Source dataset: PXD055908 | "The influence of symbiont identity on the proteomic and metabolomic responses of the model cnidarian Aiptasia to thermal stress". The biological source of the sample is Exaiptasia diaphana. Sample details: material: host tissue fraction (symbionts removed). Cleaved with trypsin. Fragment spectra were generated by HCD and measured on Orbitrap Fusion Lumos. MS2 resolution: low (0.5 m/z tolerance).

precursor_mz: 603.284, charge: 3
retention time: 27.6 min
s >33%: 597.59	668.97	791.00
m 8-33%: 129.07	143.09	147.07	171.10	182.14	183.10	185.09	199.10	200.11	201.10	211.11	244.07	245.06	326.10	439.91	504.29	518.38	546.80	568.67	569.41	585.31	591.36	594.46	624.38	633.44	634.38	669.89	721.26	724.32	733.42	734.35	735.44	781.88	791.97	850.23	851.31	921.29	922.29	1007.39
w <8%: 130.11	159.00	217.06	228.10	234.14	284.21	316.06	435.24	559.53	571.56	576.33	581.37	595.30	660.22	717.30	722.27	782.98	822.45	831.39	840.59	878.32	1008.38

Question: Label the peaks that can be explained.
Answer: 147.07 -> y1 +K; 234.14 -> y2 +S; 435.24 -> y4 +NS; 878.32 -> y8; 439.91 -> y8++; 1007.39 -> y9 +E; 504.29 -> y9++; 568.67 -> y10++ +E; 633.44 -> y11++ +E; 668.97 -> y12++ +A; 733.42 -> y13++ +E; 791.00 -> y14++ +D; 840.59 -> y15++ +V; 228.10 -> b2 +QV; 129.07 -> y1-H2O; 217.06 -> y2-NH3; 624.38 -> y11-H2O++; 211.11 -> b2-NH3; 326.10 -> b3-NH3; 735.44 -> b13-H2O++; 822.45 -> b15-H2O++; 200.11 -> a2; 597.59 -> prec-H2O+++; 1008.38 -> y9 M+1

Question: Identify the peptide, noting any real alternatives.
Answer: QVDEAEEESSRLNSSK
Probability correct: 99%
Next best: none in contention